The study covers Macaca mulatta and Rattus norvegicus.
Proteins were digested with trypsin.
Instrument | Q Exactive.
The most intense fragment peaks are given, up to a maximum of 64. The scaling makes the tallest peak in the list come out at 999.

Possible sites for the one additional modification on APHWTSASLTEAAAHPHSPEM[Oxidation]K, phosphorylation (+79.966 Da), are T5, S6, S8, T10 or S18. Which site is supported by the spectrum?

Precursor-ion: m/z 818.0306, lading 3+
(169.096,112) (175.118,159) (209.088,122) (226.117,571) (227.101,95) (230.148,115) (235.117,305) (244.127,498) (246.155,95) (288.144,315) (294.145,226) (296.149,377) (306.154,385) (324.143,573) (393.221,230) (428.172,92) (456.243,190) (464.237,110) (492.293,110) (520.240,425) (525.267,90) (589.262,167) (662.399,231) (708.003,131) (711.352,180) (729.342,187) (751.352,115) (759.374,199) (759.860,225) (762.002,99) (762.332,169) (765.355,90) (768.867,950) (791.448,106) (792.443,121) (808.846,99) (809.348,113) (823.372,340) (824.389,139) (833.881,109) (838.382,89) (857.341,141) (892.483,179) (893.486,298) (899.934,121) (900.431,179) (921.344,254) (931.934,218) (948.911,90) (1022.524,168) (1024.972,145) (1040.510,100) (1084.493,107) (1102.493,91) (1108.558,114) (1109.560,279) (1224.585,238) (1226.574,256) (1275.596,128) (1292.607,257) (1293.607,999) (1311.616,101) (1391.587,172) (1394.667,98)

Site: S18. Peptide: APHWTSASLTEAAAHPHS[Phospho]PEM[Oxidation]K. ion(s): y7 at 921.344 and b14 at 1394.667 | fits: S18 | does not fit: T10. What is seen for b8 at 838.382, y7 at 921.344 and b14 at 1394.667 fits S18 and does not fit S8. For b7 at 751.352, y7 at 921.344 and b14 at 1394.667, S18 gives a match and placement on S6 gives none.

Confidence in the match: 99%
Peak identities:
169.096: b2
230.148: y2-CH4SO
288.144: b3-H2O
294.145: y2
306.154: b3
456.243: y4-CH4SO
520.240: y4
589.262: y5-H3PO4
751.352: b7
762.002: y20^3
762.332: y20^3 iso1
823.372: y7-H3PO4
838.382: b8
921.344: y7
931.934: y18-H3PO4^2
1024.972: y19-H3PO4^2
1102.493: y10-H3PO4
1394.667: b14